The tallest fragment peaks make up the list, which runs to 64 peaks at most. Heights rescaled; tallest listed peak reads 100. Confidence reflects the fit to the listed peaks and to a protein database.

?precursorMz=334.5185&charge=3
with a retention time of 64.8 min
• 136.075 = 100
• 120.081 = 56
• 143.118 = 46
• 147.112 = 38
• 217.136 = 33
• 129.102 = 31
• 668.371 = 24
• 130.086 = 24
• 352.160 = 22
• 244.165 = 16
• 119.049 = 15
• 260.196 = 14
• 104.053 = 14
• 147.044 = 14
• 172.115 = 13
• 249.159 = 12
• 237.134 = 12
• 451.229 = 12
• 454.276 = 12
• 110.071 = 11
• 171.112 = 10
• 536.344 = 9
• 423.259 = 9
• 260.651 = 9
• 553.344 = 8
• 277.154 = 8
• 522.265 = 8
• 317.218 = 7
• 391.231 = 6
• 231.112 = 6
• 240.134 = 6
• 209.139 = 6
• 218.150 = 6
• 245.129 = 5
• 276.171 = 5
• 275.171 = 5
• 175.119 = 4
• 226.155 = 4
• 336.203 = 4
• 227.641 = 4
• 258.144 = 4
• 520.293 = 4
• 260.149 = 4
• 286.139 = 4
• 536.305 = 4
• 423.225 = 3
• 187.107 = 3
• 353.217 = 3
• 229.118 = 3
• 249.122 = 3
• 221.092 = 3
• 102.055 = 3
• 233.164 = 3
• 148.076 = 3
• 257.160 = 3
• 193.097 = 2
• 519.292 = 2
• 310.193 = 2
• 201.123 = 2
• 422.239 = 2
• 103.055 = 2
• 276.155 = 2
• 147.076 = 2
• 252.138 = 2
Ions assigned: {"y1": 147.112, "y2": 218.150, "y3": 317.218, "y4": 454.276, "y4²⁺": 227.641, "y5": 553.344, "y6": 668.371, "y7²⁺": 391.231, "b2": 221.092, "y1-H2O": 129.102, "y1-NH3": 130.086, "y2-NH3": 201.123, "a2": 193.097, "internal GLN(+0.98)": 286.139, "internal VHV": 336.203, "internal N(+0.98)VH": 352.160, "internal N(+0.98)VHV": 451.229, "Imm-H": 110.071, "Imm-Y": 136.075}
Peptide candidates:
* YGLN(+0.98)VHVAK - firm, 99%
Modified residues: deamidation on N4 | Molecular formula: C46H72N12O13 | Error: -0.5 ppm | Explained intensity: 45% | Bonds covered: 7 of 8 | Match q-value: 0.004 | Measured neutral mass: 1000.534 Da | Residues whose order the peaks leave open: Y1-G2

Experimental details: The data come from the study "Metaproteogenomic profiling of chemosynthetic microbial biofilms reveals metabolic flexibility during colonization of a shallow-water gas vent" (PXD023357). Metaproteogenomic study of filamentous chemosynthetic microbial biofilms at a shallow-water CO2/H2S gas vent, comparing a young biofilm (grown 4 days on glass slides) with an established filament community on rocks. One sample of each stage was analysed by label-free metaproteomics, with metagenomes used for protein identification. The sample: organism: microbial mat metagenome (Epsilon- and Gammaproteobacteria); material: filamentous microbial biofilm; setting: shallow-water marine gas vent, about 3 m depth; extract: total protein, Laemmli buffer and urea, in-gel trypsin digest; method: label-free nanoLC-MS/MS, C18, Q Exactive HF, data-dependent acquisition. Proteolysis: trypsin.